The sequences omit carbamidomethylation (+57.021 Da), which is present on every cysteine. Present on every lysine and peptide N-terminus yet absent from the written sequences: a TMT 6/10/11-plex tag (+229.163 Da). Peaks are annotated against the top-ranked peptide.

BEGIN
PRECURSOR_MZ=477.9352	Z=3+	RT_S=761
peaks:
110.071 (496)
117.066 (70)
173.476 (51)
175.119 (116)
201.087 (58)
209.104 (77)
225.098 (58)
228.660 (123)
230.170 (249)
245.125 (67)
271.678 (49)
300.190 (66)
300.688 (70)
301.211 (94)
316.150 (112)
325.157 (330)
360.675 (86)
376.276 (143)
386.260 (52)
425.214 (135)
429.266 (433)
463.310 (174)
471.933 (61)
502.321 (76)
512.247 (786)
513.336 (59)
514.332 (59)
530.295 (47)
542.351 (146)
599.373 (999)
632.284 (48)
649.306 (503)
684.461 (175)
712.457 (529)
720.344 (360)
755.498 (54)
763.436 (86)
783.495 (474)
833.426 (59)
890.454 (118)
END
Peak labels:
175.119: y_1
425.214: y_3
512.247: y_4
649.306: y_5
325.157: y_5^2
720.344: y_6
360.675: y_6^2
833.426: y_7
890.454: y_8
301.211: b_1
429.266: b_2
542.351: b_3
599.373: b_4
712.457: b_5
783.495: b_6
245.125: y_2-17
632.284: y_5-17
316.150: y_5-18^2
684.461: a_5
755.498: a_6
471.933: precursor-18^3
209.104: int. AH
225.098: int. HS
110.071: imm H
230.170: cleaved tag
Top hit: AQLGLAHSYSR
Certainty: confident
Alternative assignments: nothing close
Modified residues: only the fixed ones | Elemental formula: C60[13C]4H103N18[15N]O18 | Calculated monoisotopic mass: 1430.7833 Da | Error: +0.3 ppm | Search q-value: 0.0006

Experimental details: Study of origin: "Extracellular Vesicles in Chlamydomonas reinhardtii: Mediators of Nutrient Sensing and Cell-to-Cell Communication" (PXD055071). The biological material was derived from Chlamydomonas reinhardtii. The peptides come from proteins digested with trypsin. Measured on Orbitrap Fusion (HCD).